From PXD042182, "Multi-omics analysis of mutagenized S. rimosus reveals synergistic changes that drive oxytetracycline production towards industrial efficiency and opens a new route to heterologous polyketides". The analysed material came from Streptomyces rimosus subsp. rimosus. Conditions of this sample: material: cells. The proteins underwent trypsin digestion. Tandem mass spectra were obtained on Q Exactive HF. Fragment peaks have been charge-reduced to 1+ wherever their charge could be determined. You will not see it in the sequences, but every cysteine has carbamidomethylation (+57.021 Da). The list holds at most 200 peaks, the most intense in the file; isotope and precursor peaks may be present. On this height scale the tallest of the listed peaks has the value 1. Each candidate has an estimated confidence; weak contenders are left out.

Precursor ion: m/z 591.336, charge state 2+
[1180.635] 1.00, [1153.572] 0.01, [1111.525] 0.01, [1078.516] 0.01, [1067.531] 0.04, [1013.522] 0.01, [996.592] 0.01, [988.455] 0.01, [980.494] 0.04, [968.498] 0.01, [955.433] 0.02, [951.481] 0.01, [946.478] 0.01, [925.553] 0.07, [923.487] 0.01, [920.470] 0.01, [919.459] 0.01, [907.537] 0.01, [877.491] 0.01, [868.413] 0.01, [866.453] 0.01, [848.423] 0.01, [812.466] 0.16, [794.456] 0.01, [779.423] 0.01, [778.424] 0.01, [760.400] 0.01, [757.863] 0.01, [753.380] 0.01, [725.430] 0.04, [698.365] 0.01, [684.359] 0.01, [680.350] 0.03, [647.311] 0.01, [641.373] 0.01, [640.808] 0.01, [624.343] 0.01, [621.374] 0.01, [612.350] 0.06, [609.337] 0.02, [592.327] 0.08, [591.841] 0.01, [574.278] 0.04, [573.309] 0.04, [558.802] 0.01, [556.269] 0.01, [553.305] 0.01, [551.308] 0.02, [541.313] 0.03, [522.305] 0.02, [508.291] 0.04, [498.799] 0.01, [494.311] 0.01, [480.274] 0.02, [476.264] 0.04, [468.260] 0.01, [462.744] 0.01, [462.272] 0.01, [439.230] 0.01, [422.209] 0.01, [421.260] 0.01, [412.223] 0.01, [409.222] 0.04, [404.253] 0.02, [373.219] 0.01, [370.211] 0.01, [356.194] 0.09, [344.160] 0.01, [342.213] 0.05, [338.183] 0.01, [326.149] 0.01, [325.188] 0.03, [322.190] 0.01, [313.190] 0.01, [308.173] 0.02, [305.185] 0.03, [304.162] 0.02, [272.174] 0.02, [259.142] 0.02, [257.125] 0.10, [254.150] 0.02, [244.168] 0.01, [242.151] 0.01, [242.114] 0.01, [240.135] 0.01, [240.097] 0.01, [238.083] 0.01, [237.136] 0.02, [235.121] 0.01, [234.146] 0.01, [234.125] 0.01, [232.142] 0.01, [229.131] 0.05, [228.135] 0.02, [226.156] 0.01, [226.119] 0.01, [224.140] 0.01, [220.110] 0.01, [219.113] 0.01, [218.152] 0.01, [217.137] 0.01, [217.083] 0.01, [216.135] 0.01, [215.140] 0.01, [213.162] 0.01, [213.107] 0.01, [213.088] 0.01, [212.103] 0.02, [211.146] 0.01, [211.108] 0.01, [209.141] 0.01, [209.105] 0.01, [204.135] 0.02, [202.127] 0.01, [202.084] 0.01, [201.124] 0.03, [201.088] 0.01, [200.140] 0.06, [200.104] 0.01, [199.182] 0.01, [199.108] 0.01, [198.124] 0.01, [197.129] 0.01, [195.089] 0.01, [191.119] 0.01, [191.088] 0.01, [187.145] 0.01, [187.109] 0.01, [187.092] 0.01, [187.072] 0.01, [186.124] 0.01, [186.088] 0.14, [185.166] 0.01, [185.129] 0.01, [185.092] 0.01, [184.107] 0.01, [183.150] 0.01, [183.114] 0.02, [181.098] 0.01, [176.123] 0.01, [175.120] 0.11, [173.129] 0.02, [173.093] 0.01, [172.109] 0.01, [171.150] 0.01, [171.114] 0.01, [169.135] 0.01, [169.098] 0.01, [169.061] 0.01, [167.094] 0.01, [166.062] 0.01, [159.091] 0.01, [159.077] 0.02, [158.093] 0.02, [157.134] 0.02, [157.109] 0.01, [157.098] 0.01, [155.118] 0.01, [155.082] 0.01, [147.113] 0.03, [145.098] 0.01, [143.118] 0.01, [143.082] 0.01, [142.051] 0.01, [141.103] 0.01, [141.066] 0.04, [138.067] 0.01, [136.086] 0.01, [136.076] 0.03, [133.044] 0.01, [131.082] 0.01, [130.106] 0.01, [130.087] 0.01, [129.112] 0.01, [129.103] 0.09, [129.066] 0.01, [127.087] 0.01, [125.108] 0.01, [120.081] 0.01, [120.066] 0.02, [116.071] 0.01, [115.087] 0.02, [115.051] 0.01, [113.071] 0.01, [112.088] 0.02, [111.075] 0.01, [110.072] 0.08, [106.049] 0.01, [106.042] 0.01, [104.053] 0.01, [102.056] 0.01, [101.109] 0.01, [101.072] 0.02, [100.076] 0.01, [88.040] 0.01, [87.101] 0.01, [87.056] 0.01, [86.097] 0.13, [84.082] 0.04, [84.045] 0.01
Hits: {"GGAALSIAHVTGK": "99%"}
Modified residues: none | Chemical formula: C51H88N16O16 | Calculated mass: 1180.6564 Da | From protein: Signal recognition particle protein (ffh, A0ABY3YXF2) | Location: 258-270 | Taxon: Streptomyces rimosus
Marked peaks:
ion	m/z
immonium K-NH3	84.082
immonium L/I	86.097
a2	87.056
immonium L/I 13C	87.101
immonium K	101.109
immonium H	110.072
immonium H 13C	111.075
b2	115.051
y1-H2O	129.103
y1-NH3	130.087
y1-H2O 13C	130.106
y1	147.113
a3	158.093
b3	186.088
y2-H2O	186.124
b3 13C	187.092
y2-NH3	187.109
internal GAA	200.104
y2	204.135
a4	229.131
b4	257.125
y3	305.185
internal AHV	308.173
internal GAAL	313.190
internal IAH	322.190
internal HVT	338.183
a5	342.213
b5	370.211
y4	404.253
internal SIAH	409.222
internal IAHV	421.260
b6-H2O	439.230
y10++	498.799
y5	541.313
y6	612.350
y7	725.430
b9	778.424
y8-H2O	794.456
y8	812.466
b10	877.491
y9-H2O	907.537
y9	925.553
y10	996.592